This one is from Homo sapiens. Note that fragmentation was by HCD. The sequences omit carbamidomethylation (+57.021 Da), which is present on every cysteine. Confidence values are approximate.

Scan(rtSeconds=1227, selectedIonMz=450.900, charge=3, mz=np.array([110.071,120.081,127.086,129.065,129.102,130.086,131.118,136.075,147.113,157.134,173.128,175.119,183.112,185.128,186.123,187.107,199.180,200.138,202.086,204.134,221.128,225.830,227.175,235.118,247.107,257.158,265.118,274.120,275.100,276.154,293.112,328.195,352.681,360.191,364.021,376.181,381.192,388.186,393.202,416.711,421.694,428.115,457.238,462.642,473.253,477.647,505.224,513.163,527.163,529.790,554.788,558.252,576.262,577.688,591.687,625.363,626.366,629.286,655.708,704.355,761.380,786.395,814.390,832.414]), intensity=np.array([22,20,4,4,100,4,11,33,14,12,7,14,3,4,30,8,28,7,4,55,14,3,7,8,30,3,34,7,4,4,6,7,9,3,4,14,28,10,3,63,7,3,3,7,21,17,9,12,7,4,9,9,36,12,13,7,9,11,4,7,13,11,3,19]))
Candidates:
* EYLIAGKAEGDGK [99%]
Formula: C59H95N15O21 | Matched intensity: 67% | Bonds covered: 10 of 12 | Protein: Metalloproteinase inhibitor 2 (TIMP2, P16035) | Location: 109-121 | Neutral mass: 1349.678 Da | Order not shown by the fragments: E1-Y2, G10-D11
Labelled peaks: {"147.113": "y1", "204.134": "y2", "376.181": "y4", "505.224": "y5", "576.262": "y6", "704.355": "y7", "352.681": "y7(2+)", "761.380": "y8", "381.192": "y8(2+)", "832.414": "y9", "416.711": "y9(2+)", "473.253": "y10(2+)", "529.790": "y11(2+)", "293.112": "b2", "129.102": "y1-18", "130.086": "y1-17", "186.123": "y2-18", "187.107": "y2-17", "558.252": "y6-18", "275.100": "b2-18", "388.186": "b3-18", "265.118": "a2", "129.065": "AG internal", "157.134": "IA-28 internal", "185.128": "IA internal", "199.180": "LI-28 internal", "200.138": "KA internal", "227.175": "LI internal", "257.158": "AGK internal", "328.195": "AGKA internal", "136.075": "Y immonium"}